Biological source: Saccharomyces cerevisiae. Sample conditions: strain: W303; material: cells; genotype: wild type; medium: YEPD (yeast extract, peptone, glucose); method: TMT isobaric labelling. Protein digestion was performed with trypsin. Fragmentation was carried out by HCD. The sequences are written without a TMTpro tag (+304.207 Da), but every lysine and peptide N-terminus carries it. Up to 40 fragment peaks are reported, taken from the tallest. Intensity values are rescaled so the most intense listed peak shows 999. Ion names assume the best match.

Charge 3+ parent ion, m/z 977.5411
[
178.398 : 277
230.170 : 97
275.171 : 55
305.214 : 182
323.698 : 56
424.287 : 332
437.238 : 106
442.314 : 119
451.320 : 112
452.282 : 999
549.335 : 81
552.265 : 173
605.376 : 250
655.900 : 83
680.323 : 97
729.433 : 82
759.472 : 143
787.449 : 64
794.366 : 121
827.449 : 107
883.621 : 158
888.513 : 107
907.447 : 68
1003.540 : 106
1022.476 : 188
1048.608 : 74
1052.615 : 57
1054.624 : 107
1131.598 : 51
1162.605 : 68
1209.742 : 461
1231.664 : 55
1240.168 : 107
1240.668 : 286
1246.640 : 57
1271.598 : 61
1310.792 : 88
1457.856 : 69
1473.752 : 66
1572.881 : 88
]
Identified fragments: 451.32 [y1 +K], 883.62 [y2 +K], 442.31 [y2++], 1209.74 [y5 +PND], 605.38 [y5++], 1310.79 [y6 +T], 655.90 [y6++], 1457.86 [y7 +F], 729.43 [y7++], 1572.88 [y8 +D], 1240.17 [y16++], 452.28 [b1 +F], 549.34 [b2 +P], 759.47 [b4 +PL], 888.51 [b5 +E], 1003.54 [b6 +D], 1131.60 [b7 +Q], 1473.75 [b10 +NID], 424.29 [a1], 437.24 [PPLE internal], 552.27 [PPLED internal], 680.32 [PPLEDQ internal], 305.21 [tag ion], 1240.67 [y16++ isotope]
Possible sequences:
1. FPPLEDQNIDFTPNDKK, probability 99%
Elemental formula: C115[13C]21H211N25[15N]6O39 | Monoisotopic mass: 2929.6007 Da | Precursor error: +0.3 ppm | Cleavages seen: 12 of 16 | Protein match: Clathrin light chain (CLC1, P17891) | Position in protein: 5-21 | Species: Saccharomyces cerevisiae